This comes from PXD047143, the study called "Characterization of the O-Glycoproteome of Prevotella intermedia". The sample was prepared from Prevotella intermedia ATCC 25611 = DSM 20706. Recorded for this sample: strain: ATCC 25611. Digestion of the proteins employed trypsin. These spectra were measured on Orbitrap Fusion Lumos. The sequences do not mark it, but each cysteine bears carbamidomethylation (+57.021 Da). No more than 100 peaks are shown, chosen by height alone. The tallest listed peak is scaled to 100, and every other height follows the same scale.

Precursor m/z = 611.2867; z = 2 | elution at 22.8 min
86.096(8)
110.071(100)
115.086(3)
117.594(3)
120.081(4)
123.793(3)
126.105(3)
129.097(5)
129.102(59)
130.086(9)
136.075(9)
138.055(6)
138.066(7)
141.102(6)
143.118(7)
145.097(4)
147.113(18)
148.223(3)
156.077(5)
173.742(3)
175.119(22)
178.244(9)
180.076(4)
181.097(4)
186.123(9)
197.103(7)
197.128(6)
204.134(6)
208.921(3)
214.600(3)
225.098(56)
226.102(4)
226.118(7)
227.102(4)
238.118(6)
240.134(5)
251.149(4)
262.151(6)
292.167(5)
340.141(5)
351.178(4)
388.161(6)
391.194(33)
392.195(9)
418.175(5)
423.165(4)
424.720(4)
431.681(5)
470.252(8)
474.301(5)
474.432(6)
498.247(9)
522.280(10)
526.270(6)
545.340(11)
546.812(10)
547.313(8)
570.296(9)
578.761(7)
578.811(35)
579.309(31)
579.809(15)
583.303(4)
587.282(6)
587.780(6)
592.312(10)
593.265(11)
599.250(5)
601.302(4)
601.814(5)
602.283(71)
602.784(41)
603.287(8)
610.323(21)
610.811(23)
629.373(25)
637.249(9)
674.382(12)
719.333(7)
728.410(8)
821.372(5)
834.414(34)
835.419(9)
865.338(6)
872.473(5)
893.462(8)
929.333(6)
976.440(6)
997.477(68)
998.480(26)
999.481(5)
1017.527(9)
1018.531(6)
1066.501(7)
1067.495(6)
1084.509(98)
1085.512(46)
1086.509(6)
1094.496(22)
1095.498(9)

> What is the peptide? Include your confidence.
HSYCEATVVR (prob. 99%)

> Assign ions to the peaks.
110.07 imm(H); 136.08 imm(Y); 175.12 y(1); 197.10 a(2); 225.10 b(2); 226.10 b(2) iso1; 388.16 b(3); 474.30 y(4); 545.34 y(5); 602.28 parent-H2O^2+; 602.78 parent-H2O^2+ iso1; 603.29 parent-H2O^2+ iso2; 674.38 y(6); 834.41 y(7); 835.42 y(7) iso1; 997.48 y(8); 998.48 y(8) iso1; 999.48 y(8) iso2; 1066.50 y(9)-H2O; 1067.50 y(9)-H2O iso1; 1084.51 y(9); 1085.51 y(9) iso1; 1086.51 y(9) iso2